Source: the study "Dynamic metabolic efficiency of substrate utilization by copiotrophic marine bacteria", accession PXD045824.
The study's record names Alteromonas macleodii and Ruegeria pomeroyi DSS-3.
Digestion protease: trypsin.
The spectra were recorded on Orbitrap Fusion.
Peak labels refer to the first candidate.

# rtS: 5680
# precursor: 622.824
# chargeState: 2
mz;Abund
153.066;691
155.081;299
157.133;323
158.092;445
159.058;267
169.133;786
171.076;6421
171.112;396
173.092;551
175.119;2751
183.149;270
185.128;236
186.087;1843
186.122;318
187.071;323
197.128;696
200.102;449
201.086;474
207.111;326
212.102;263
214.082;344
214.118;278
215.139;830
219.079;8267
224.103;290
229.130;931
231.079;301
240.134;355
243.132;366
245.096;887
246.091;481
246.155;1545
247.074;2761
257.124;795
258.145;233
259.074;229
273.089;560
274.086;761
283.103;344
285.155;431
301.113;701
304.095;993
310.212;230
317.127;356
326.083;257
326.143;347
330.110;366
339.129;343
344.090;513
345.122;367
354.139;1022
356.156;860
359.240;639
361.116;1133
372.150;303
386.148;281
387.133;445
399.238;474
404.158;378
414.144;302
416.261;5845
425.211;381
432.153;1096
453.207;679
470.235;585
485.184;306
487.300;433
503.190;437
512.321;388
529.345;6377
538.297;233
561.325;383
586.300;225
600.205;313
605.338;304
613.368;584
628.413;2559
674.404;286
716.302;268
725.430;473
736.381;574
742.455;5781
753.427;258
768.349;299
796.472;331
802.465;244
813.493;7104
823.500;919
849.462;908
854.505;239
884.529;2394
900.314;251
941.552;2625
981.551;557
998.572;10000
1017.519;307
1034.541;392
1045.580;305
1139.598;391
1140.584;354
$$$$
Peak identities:
m/z 175.119: y1 +R
m/z 246.155: y2 +A
m/z 359.240: y3 +L
m/z 416.261: y4 +G
m/z 529.345: y5 +L
m/z 628.413: y6 +V
m/z 742.455: y7 +N
m/z 813.493: y8 +A
m/z 884.529: y9 +A
m/z 941.552: y10 +G
m/z 998.572: y11 +G
m/z 247.074: b2 +DM
m/z 304.095: b3 +G
m/z 361.116: b4 +G
m/z 432.153: b5 +A
m/z 503.190: b6 +A
m/z 716.302: b8 +NV
m/z 158.092: y1-NH3
m/z 229.130: y2-NH3
m/z 399.238: y4-NH3
m/z 512.321: y5-NH3
m/z 725.430: y7-NH3
m/z 796.472: y8-NH3
m/z 981.551: y11-NH3
m/z 414.144: b5-H2O
m/z 485.184: b6-H2O
m/z 600.205: b7-NH3
m/z 219.079: a2
m/z 404.158: a5
m/z 157.133: int. LA-CO
m/z 171.112: int. LG
m/z 185.128: int. LA
m/z 186.087: int. AN
m/z 186.122: int. NV-CO
m/z 200.102: int. GAA
m/z 214.118: int. NV
m/z 246.091: int. MGG
m/z 257.124: int. AAN
m/z 285.155: int. ANV
m/z 317.127: int. MGGA
Top candidate: DMGGAANVLGLAR (prob. 99%)
Mods: none
Formula: C51H89N17O17S
Calculated monoisotopic mass: 1243.6343 Da
Explained intensity: 69%
Bonds covered: 11 of 12
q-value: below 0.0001
From protein: Cytosol aminopeptidase family protein (SPO3717, Q5LM47)
Location: 251-263
Taxon: Ruegeria pomeroyi
Precursor neutral mass: 1243.633 Da